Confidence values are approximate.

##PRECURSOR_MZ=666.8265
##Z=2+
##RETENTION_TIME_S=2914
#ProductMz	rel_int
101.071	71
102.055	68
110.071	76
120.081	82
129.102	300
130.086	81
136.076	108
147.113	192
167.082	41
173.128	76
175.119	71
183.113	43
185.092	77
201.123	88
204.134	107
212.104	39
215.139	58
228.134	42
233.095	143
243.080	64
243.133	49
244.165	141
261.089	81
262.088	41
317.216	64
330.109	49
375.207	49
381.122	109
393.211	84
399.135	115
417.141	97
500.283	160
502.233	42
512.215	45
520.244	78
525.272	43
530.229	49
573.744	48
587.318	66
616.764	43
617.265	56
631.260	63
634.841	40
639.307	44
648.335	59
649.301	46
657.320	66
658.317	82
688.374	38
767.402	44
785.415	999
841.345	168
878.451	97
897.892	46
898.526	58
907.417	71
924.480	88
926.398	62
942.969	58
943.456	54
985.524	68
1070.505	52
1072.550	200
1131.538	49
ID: EMSSLPTSPAANK, probability 99%
Modified residues: none
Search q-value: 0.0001
Measured neutral mass: 1331.638 Da
Order not shown by the fragments: E1-M2, S4-L5, P9-N12
Labelled peaks: {"147.11": "y1", "500.28": "y5", "587.32": "y6", "688.37": "y7", "785.42": "y8", "393.21": "y8++", "985.52": "y10", "1072.55": "y11", "261.09": "b2", "129.10": "y1-H2O", "130.09": "y1-NH3", "767.40": "y8-H2O", "243.08": "b2-H2O", "330.11": "b3-H2O", "417.14": "b4-H2O", "530.23": "b5-H2O", "102.06": "a1", "233.10": "a2", "658.32": "p-NH3++", "167.08": "int SP-H2O", "173.13": "int SL-CO", "183.11": "int SL-H2O", "185.09": "int SP", "201.12": "int SL"}

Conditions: Peptides were generated by digestion with trypsin. Instrument: Orbitrap Exploris 480 (fragmentation by HCD).